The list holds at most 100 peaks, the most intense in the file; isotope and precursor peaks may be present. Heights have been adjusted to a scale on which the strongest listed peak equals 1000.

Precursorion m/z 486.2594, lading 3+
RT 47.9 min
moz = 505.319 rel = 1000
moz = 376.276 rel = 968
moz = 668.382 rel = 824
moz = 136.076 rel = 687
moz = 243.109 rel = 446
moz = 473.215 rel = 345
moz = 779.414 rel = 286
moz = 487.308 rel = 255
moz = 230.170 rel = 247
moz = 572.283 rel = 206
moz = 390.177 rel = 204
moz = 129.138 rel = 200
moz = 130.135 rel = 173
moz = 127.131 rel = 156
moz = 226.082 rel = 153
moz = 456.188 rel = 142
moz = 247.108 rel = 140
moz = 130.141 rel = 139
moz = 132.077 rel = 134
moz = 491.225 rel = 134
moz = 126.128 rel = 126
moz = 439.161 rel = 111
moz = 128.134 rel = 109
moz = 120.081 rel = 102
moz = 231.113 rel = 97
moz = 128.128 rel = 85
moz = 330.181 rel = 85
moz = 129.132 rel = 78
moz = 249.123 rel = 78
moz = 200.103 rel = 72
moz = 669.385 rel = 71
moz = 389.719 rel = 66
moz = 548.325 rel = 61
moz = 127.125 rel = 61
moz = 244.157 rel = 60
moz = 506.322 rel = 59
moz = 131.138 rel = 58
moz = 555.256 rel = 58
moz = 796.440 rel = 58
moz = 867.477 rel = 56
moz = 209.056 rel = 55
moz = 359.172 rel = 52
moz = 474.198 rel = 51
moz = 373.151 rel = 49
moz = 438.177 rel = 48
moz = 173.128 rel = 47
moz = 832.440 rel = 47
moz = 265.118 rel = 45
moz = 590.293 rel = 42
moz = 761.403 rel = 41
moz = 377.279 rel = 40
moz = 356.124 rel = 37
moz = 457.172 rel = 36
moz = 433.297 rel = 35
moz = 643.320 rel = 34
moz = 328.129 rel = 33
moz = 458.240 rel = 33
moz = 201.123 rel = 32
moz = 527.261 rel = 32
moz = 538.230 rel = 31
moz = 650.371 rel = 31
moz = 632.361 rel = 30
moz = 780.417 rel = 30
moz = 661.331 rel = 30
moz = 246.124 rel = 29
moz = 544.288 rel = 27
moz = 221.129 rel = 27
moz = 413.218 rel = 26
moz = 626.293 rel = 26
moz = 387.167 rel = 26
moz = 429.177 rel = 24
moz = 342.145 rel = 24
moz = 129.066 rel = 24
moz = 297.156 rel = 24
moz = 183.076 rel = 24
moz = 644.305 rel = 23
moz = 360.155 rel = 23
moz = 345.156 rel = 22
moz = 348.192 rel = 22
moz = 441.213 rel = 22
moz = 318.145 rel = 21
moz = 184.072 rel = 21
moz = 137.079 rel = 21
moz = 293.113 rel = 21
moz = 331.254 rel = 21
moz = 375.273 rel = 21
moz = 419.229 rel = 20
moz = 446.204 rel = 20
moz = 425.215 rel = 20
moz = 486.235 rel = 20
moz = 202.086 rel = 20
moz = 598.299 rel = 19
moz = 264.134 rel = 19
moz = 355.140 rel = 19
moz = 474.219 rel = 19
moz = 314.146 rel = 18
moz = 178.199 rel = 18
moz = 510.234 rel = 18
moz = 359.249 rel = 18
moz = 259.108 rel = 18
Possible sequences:
1. NQFTVAQYEK(tmt), probability 0.99
Modifications: a TMT 6/10/11-plex tag on K10 | Calculated monoisotopic mass: 1455.7561 Da | Explained intensity: 82% | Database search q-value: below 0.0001 | Protein match: Sulfotransferase 1 family member D1 (Sult1d1, Q3UZZ6) | Organism: Mus musculus | Measured neutral mass: 1455.756 Da | Order not shown by the fragments: N1-Q2
Assigned peaks: 376.276 = y1, 505.319 = y2, 668.382 = y3, 796.440 = y4, 867.477 = y5, 243.109 = b2, 390.177 = b3, 491.225 = b4, 590.293 = b5, 661.331 = b6, 359.249 = y1-NH3, 487.308 = y2-H2O, 244.157 = y2-H2O²⁺, 650.371 = y3-H2O, 779.414 = y4-NH3, 389.719 = y4-H2O²⁺, 226.082 = b2-NH3, 373.151 = b3-NH3, 473.215 = b4-H2O, 474.198 = b4-NH3, 572.283 = b5-H2O, 643.320 = b6-H2O, 644.305 = b6-NH3, 173.128 = internal TV-CO, 200.103 = internal AQ, 201.123 = internal TV, 221.129 = internal FT-CO, 231.113 = internal FT-H2O, 249.123 = internal FT, 265.118 = internal YE-CO, 293.113 = internal YE, 330.181 = internal FTV-H2O, 348.192 = internal FTV, 419.229 = internal FTVA, 120.081 = F immonium, 136.076 = Y immonium, 230.170 = intact tag, 126.128 = tag reporter, 127.125 = tag reporter, 127.131 = tag reporter, 128.128 = tag reporter, 128.134 = tag reporter, 129.132 = tag reporter, 129.138 = tag reporter, 130.135 = tag reporter, 130.141 = tag reporter, 131.138 = tag reporter, 137.079 = Y immonium 13C, 377.279 = y1 13C, 474.219 = b4-H2O 13C, 506.322 = y2 13C, 669.385 = y3 13C, 780.417 = y4-NH3 13C

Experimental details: The sample is from Mus musculus. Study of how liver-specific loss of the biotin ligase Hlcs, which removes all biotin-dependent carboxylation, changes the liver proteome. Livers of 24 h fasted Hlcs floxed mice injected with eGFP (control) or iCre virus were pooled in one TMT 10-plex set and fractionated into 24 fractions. Conditions of this sample: run type: fraction series; material: liver; genotype: Hlcs floxed; time: 24 h fasted; tmt mix: eGFP-injected control and iCre-injected Hlcs liver knockout; fraction: 20. Cleavage enzyme: trypsin. Mass spectrometer Orbitrap Fusion Lumos, fragmentation HCD.